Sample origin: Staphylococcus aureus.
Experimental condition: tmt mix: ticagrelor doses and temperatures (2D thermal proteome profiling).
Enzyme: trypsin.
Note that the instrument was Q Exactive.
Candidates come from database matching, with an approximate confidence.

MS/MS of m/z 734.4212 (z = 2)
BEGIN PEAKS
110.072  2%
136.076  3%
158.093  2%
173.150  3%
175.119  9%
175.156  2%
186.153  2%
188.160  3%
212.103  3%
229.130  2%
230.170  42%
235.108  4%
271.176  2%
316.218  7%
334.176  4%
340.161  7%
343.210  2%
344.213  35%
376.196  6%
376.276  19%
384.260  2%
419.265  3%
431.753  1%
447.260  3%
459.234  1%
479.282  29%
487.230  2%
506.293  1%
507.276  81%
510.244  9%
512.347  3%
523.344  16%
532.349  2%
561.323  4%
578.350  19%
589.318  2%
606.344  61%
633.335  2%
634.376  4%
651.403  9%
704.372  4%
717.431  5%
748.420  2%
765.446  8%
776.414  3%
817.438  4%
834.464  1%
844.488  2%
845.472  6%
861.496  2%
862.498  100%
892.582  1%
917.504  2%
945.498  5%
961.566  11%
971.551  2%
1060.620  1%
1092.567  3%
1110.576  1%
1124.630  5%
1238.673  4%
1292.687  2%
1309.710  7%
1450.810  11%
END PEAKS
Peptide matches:
1. (tmt)-NYVPNQFK(tmt) [99%]
Modifications: a TMT 6/10/11-plex tag on the N-terminus and a TMT 6/10/11-plex tag on K8
Chemical formula: C63[13C]8H108N14[15N]2O17
Calculated monoisotopic mass: 1466.8287 Da
Matched intensity: 81%
Bonds covered: 7 of 7
Precursor neutral mass: 1466.828 Da
Order taken from the database: none
Fragment annotation:
m/z 376.276: y1
m/z 523.344: y2
m/z 651.403: y3
m/z 765.446: y4
m/z 862.498: y5
m/z 431.753: y5²⁺
m/z 961.566: y6
m/z 1124.630: y7
m/z 344.213: b1
m/z 507.276: b2
m/z 606.344: b3
m/z 817.438: b5
m/z 945.498: b6
m/z 1092.567: b7
m/z 634.376: y3-NH3
m/z 748.420: y4-NH3
m/z 845.472: y5-NH3
m/z 589.318: b3-NH3
m/z 316.218: a1
m/z 479.282: a2
m/z 578.350: a3
m/z 917.504: a6
m/z 212.103: int PN
m/z 340.161: int PNQ
m/z 487.230: int PNQF
m/z 136.076: immonium Y
m/z 230.170: tag ion